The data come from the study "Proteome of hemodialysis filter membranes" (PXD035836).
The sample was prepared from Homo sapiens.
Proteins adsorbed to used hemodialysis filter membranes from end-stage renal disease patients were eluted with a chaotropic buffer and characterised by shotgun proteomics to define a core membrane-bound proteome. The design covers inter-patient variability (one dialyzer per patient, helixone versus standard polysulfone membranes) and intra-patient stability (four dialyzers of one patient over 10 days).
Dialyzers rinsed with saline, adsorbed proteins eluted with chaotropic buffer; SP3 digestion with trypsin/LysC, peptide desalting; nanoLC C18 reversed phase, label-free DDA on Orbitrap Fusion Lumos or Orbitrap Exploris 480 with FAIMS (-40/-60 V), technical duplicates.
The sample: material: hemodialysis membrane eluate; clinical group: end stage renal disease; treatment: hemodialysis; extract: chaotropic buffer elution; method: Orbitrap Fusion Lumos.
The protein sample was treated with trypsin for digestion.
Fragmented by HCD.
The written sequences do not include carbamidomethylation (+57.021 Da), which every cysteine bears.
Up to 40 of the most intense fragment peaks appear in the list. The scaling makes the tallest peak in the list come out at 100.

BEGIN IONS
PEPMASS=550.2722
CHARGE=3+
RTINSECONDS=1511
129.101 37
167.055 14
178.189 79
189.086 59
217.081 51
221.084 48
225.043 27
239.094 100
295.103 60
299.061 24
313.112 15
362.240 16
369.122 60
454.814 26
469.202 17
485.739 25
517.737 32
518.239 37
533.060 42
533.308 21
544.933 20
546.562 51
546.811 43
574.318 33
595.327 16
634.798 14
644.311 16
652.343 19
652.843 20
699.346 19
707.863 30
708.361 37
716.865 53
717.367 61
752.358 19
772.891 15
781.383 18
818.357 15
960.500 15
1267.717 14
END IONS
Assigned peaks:
362.240	y(3) +SKK
574.318	y(5) +PD
960.500	y(8) +EEK
595.327	y(10)^2+ +TK
652.343	y(11)^2+ +N
716.865	y(12)^2+ +E
781.383	y(13)^2+ +E
217.081	b(2) +SE
818.357	b(7)
129.101	y(1)-18
707.863	y(12)-18^2+
708.361	y(12)-17^2+
189.086	a(2)
652.843	y(11)^2+ M+1
717.367	y(12)^2+ M+1
Match: SEENTKEEKPDSKK
Posterior probability: 0.99
Other contenders: n/a
Chemical formula: C67H113N19O29 | Calculated mass: 1647.7952 Da | Mass error: -0.2 ppm | Matched intensity: 36% | Bond coverage: 8 of 13 | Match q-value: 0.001 | Residues the ladder does not order: T5-K6, E8-K9, P10-D11, S12-K14